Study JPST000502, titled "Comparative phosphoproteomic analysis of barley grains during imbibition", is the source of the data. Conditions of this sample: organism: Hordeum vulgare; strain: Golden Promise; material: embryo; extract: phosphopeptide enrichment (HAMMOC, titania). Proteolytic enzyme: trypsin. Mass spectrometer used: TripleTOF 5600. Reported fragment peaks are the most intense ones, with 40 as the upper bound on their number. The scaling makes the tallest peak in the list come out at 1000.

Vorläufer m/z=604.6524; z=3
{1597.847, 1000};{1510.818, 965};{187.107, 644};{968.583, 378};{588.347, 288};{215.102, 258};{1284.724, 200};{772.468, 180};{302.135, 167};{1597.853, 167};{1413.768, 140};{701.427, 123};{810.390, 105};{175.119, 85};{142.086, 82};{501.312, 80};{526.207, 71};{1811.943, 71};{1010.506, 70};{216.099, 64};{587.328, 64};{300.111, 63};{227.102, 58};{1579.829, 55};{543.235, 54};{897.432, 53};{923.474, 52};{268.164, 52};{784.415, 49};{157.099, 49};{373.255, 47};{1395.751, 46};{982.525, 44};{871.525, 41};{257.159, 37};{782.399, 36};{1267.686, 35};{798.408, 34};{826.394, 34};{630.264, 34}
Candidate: DVSPEC[Carbamidomethyl]RPVALSQVVR
Est. probability: 99%
Calculated mass: 1810.9360 Da | Mass error: -0.3 ppm | Backbone bonds with an ion: 12 of 15 | Measured neutral mass: 1810.935 Da
Fragment annotation: 175.119 (y1) | 373.255 (y3) | 501.312 (y4) | 588.347 (y5) | 701.427 (y6) | 772.468 (y7) | 871.525 (y8) | 968.583 (y9) | 1284.724 (y11) | 1413.768 (y12) | 1510.818 (y13) | 1597.847 (y14) | 215.102 (b2) | 302.135 (b3) | 257.159 (y2-NH3) | 1267.686 (y11-NH3) | 1395.751 (y12-H2O) | 1579.829 (y14-H2O) | 187.107 (a2) | 1811.943 (precursor) | 216.099 (SQ internal) | 227.102 (PE internal) | 268.164 (PVA internal) | 543.235 (PEC[Carbamidomethyl]R internal)